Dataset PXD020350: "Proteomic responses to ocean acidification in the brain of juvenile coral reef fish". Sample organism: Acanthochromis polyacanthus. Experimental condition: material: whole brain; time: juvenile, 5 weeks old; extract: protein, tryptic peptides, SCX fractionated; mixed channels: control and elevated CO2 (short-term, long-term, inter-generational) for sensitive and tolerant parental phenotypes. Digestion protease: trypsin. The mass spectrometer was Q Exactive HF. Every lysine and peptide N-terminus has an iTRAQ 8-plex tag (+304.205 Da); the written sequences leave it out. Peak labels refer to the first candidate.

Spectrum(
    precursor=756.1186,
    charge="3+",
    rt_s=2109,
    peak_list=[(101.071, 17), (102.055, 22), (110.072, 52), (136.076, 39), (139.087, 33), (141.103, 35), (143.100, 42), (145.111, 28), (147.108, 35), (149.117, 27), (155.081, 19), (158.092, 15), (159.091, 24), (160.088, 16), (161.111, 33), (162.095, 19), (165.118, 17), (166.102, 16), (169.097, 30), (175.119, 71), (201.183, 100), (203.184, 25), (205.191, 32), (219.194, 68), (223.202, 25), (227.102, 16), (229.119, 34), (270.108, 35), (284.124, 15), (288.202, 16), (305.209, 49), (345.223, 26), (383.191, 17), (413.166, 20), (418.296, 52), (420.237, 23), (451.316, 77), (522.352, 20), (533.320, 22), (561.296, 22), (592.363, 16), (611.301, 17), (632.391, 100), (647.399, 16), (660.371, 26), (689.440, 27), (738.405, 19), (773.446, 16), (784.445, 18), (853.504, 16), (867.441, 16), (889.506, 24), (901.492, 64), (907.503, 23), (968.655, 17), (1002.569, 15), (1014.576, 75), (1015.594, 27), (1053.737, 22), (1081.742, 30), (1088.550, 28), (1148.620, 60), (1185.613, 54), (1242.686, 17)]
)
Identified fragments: 175.119 = y1+ +R, 288.202 = y2+ +L, 345.223 = y3+ +G, 561.296 = y5+ +SE, 660.371 = y6+ +V, 773.446 = y7+ +L, 1088.550 = y10+ +GEE, 1185.613 = y11+ +P, 418.296 = b1+ +I, 968.655 = b6+, 1081.742 = b7+ +L, 158.092 = y1-NH3+, 1053.737 = a7+, 102.055 = imm. E
Top candidate: ILRPALLPGEELVSEGLR
Reliability: 0.99
Competing matches: nothing close
Modifications: only the fixed ones | Elemental formula: C95[13C]7H176N27[15N]O29 | Mass error: -1.0 ppm | Matched intensity: 21%